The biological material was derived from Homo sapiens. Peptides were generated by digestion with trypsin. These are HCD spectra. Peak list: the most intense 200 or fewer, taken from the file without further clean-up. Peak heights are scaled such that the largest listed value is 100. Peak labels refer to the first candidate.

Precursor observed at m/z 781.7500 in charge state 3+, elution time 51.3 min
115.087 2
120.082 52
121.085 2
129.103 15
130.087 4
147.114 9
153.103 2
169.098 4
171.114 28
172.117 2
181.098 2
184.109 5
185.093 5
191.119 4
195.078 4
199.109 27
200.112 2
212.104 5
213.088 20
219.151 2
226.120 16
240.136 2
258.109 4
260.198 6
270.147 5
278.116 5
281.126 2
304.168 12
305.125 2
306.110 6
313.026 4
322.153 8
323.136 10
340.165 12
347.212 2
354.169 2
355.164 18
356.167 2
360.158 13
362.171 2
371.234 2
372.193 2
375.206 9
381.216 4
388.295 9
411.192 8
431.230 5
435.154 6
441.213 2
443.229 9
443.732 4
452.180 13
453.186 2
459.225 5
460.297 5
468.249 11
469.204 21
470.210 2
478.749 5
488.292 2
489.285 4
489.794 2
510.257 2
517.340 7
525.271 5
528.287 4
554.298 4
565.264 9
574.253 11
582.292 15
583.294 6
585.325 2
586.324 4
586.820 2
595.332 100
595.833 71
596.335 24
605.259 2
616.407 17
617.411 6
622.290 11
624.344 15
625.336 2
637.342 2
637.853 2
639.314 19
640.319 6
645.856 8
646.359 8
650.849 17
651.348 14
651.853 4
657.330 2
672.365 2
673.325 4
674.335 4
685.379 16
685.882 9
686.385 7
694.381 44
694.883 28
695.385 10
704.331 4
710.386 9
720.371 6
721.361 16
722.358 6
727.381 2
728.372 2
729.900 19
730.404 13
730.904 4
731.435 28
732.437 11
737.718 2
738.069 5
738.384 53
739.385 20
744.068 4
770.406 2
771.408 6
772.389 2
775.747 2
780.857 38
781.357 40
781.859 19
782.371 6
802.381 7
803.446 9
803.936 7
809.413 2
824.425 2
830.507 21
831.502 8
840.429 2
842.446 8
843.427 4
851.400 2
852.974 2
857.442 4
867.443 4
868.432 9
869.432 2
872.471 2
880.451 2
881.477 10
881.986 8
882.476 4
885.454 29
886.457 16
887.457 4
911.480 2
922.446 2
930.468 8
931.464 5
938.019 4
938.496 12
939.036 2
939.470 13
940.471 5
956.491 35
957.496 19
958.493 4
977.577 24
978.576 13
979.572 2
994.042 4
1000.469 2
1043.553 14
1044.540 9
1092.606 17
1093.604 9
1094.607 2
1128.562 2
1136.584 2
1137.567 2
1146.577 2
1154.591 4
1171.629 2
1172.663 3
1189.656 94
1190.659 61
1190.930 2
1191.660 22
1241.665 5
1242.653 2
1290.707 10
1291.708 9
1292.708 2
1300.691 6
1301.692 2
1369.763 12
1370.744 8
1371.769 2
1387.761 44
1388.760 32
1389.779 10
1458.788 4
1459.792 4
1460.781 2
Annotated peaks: 147.114 is y1 | 260.198 is y2 | 388.295 is y3 | 517.340 is y4 | 616.407 is y5 | 731.435 is y6 | 830.507 is y7 | 977.577 is y8 | 489.285 is y8^2 | 1092.606 is y9 | 1189.656 is y10 | 595.332 is y10^2 | 1290.707 is y11 | 645.856 is y11^2 | 1387.761 is y12 | 694.381 is y12^2 | 1458.788 is y13 | 729.900 is y13^2 | 803.446 is y14^2 | 852.974 is y15^2 | 881.477 is y16^2 | 938.019 is y17^2 | 212.104 is b2 | 340.165 is b3 | 469.204 is b4 | 582.292 is b5 | 639.314 is b6 | 738.384 is b7 | 885.454 is b8 | 956.491 is b9 | 1154.591 is b11 | 129.103 is y1-18 | 130.087 is y1-17 | 586.324 is y10-18^2 | 637.342 is y11-17^2 | 1369.763 is y12-18 | 1370.744 is y12-17 | 685.379 is y12-18^2 | 872.471 is y16-18^2 | 994.042 is y18-17^2 | 195.078 is b2-17 | 322.153 is b3-18 | 323.136 is b3-17 | 452.180 is b4-17 | 565.264 is b5-17 | 622.290 is b6-17 | 720.371 is b7-18 | 721.361 is b7-17 | 867.443 is b8-18 | 868.432 is b8-17 | 939.470 is b9-17 | 1136.584 is b11-18 | 1137.567 is b11-17 | 184.109 is a2 | 441.213 is a4 | 554.298 is a5 | 710.386 is a7 | 775.747 is p-18^3 | 169.098 is int AP | 171.114 is int LG | 181.098 is int PT-18 | 185.093 is int PD-28 | 199.109 is int PT | 213.088 is int PD | 226.120 is int PQ | 258.109 is int QE | 270.147 is int APT | 304.168 is int GVF | 355.164 is int PQE | 360.158 is int PDF | 362.171 is int DFV | 371.234 is int EKI | 375.206 is int GVFA | 411.192 is int PTPD | 459.225 is int PDFV | 468.249 is int PQEL | 525.271 is int PQELG | 574.253 is int PDFVD | 624.344 is int PQELGV | 657.330 is int PTPDFV | 673.325 is int PDFVDV | 120.082 is Imm-F | 121.085 is Imm-F 13C | 172.117 is int LG 13C | 200.112 is int PT 13C | 356.167 is int PQE 13C | 453.186 is b4-17 13C | 470.210 is b4 13C | 583.294 is b5 13C | 595.833 is y10^2 13C | 596.335 is y10^2 13C2 | 617.411 is y5 13C | 640.319 is b6 13C | 646.359 is y11^2 13C | 685.882 is y12-18^2 13C | 686.385 is y12-18^2 13C2 | 694.883 is y12^2 13C | 695.385 is y12^2 13C2 | 722.358 is b7-17 13C | 730.404 is y13^2 13C | 730.904 is y13^2 13C2 | 732.437 is y6 13C | 739.385 is b7 13C | 869.432 is b8-17 13C | 881.986 is y16^2 13C | 886.457 is b8 13C | 887.457 is b8 13C2 | 940.471 is b9-17 13C | 957.496 is b9 13C | 958.493 is b9 13C2 | 978.576 is y8 13C | 979.572 is y8 13C2 | 1093.604 is y9 13C | 1094.607 is y9 13C2 | 1190.659 is y10 13C | 1191.660 is y10 13C2 | 1291.708 is y11 13C | 1292.708 is y11 13C2 | 1388.760 is y12 13C | 1459.792 is y13 13C
ID: NPQELGVFAPTPDFVDVEKIK, fairly high
Modifications: none | Chemical formula: C108H167N25O33 | Calculated monoisotopic mass: 2342.2158 Da | Intensity explained: 80% | Protein's organism: Homo sapiens